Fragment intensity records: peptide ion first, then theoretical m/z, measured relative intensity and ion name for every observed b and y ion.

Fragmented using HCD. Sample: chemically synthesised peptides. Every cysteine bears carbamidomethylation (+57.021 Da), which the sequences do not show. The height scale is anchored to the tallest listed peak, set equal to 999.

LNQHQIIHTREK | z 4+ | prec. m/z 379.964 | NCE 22
228.134 30 b2
247.130 10 b4++
335.685 30 y5++
387.888 40 y9+++
392.227 30 y6++
430.574 60 y10+++
448.769 30 y7++
457.581 140 b11+++
468.588 999 y11+++
512.799 60 y8++
533.304 30 y4
581.328 120 y9++
621.310 20 b5
670.363 30 y5

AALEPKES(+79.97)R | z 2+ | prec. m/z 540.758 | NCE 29
143.081 240 b2
175.119 370 y1
256.166 939 b3
348.657 200 y5++
385.208 500 b4
469.721 90 y7++
505.239 80 y8++
696.308 999 y5
825.350 90 y6
938.434 70 y7

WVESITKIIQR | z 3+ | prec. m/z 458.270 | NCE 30
175.119 160 y1
286.155 140 b2
303.178 170 y2
329.224 120 y5++
379.748 240 y6++
416.262 609 y3
436.290 120 y7++
479.806 490 y8++
529.346 789 y4
535.816 440 b9++
544.327 999 y9++
593.861 979 y10++
657.441 450 y5
758.488 629 y6
871.572 90 y7
958.604 220 y8
1087.647 40 y9

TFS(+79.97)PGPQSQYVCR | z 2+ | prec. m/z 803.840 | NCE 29
175.119 100 y1
249.123 130 b2
335.150 110 y2
416.122 110 b3
434.218 80 y3
519.245 989 y8++
547.756 100 y9++
596.282 999 y10++
597.281 160 y4
679.782 80 y11++
725.340 70 y5
812.372 280 y6
940.431 40 y7
1037.483 440 y8
1094.505 170 y9
1191.557 350 y10

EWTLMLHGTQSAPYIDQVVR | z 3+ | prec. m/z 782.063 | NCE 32
175.119 130 y1
274.187 60 y2
316.129 40 b2
373.256 40 y3
417.177 30 b3
495.274 280 y8++
501.314 210 y4
616.341 210 y5
729.425 310 y6
785.902 30 y14++
808.382 30 b14++
842.444 40 y15++
892.489 220 y7
911.444 30 b7
964.507 30 y17++
989.541 999 y8
1015.030 70 y18++
1060.579 60 y9
1069.514 30 b9
1147.611 60 y10
1197.572 20 b10
1275.669 20 y11
1355.641 30 b12
1433.738 80 y13

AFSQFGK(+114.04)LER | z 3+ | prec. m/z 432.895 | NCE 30
175.119 220 y1
219.113 220 b2
304.162 220 y2
306.145 20 b3
330.195 80 y4++
358.706 50 y5++
417.246 450 y3
432.240 190 y6++
496.270 20 y7++
539.786 90 y8++
613.320 20 y9++
659.383 200 y4
716.405 679 y5
863.473 999 y6
991.532 50 y7
1078.564 30 y8

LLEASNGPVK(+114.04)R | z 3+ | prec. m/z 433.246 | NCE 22
175.119 110 y1
227.175 430 b2
307.193 120 y4++
335.703 100 y5++
356.218 50 b3
392.725 80 y6++
417.257 100 y2
436.241 160 y7++
471.759 220 y8++
516.325 60 y3
536.281 999 y9++
592.823 450 y10++
613.378 260 y4
670.399 240 y5
685.352 40 b7
784.442 90 y6
871.474 80 y7
942.512 40 y8

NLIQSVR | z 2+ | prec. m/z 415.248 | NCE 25
175.119 100 y1
228.134 370 b2
274.187 10 y2
301.685 60 y5++
341.218 150 b3
358.227 20 y6++
361.219 150 y3
489.278 679 y4
602.362 999 y5
715.446 20 y6

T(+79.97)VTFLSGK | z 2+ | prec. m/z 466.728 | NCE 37
147.113 360 y1
204.134 500 y2
276.163 20 y5++
291.166 999 y3
404.250 859 y4
551.319 280 y5
652.366 280 y6
751.435 40 y7

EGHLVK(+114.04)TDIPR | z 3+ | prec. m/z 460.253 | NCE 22
175.119 30 y1
187.071 10 b2
272.172 480 y2
301.169 70 y5++
324.130 90 b3
385.256 410 y3
389.714 350 b6++
422.238 999 y6++
437.214 130 b4
440.238 160 b7++
471.772 120 y7++
497.751 140 b8++
500.283 709 y4
528.314 60 y8++
536.283 350 b5
554.293 120 b9++
596.844 40 y9++
601.330 939 y5
625.354 30 y10++
778.421 30 b6
843.468 30 y6
994.495 20 b8

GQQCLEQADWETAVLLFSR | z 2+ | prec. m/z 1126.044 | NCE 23
175.119 120 y1
186.087 60 b2
262.151 539 y2
314.146 130 b3
409.219 929 y3
474.177 140 b4
518.295 10 y9++
522.303 699 y4
587.261 270 b5
635.388 999 y5
716.303 350 b6
734.456 340 y6
805.493 220 y7
844.362 320 b7
906.541 320 y8
915.399 380 b8
969.475 70 y16++
1030.426 210 b9
1033.504 240 y17++
1035.583 330 y9
1216.505 150 b10
1221.663 280 y10
1336.690 440 y11
1345.548 110 b11
1407.727 350 y12
1446.595 60 b12
1517.633 80 b13
1535.785 260 y13
1616.701 130 b14
1664.828 110 y14
1729.785 70 b15
1777.912 30 y15
1842.869 60 b16

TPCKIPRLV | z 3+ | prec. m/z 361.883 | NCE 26
118.086 20 y1
199.108 30 b2
242.666 80 y4++
387.271 30 y3
443.271 230 y7++
483.781 20 b8++
484.324 999 y4
487.233 100 b4
491.797 519 y8++
597.408 130 y5
600.317 10 b5
725.503 170 y6
885.534 70 y7